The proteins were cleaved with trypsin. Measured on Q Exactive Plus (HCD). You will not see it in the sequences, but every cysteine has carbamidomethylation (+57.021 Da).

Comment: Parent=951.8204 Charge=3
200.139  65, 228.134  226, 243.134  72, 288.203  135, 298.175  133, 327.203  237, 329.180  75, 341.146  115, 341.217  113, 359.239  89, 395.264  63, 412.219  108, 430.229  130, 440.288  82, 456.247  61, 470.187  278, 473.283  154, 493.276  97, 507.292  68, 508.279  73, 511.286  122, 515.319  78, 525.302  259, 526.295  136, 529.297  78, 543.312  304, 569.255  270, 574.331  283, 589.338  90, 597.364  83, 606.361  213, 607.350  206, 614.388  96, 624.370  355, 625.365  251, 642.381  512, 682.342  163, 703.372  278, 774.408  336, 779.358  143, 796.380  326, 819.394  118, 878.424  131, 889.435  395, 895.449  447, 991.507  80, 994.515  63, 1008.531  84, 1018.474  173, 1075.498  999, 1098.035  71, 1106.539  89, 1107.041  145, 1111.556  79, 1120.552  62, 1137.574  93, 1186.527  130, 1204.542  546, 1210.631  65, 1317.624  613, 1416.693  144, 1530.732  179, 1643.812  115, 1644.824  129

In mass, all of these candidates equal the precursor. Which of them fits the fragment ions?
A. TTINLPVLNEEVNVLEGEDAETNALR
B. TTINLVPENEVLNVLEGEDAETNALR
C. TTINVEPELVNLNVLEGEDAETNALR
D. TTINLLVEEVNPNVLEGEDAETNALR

B.

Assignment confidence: 99%
Labelled peaks:
- 200.14: internal IN-CO
- 228.13: internal IN
- 243.13: internal LE
- 288.20: y2
- 298.18: b3-H2O
- 327.20: internal NLV
- 329.18: internal TIN
- 341.15: internal PEN
- 341.22: internal INL
- 359.24: y3
- 412.22: b4-H2O
- 430.23: b4
- 440.29: internal INLV
- 456.25: internal NEVL
- 470.19: internal PENE
- 473.28: y4
- 515.32: a5
- 525.30: b5-H2O
- 543.31: b5
- 569.26: internal PENEV
- 574.33: y5
- 614.39: a6
- 624.37: b6-H2O
- 642.38: b6
- 682.34: internal PENEVL
- 703.37: y6
- 774.41: y7
- 889.44: y8
- 1018.47: y9
- 1075.50: y10
- 1106.54: y20++
- 1107.04: y20++ 13C
- 1111.56: b10
- 1186.53: y11-H2O
- 1204.54: y11
- 1210.63: b11
- 1317.62: y12
- 1416.69: y13
- 1530.73: y14
- 1643.81: y15
- 1644.82: y15 13C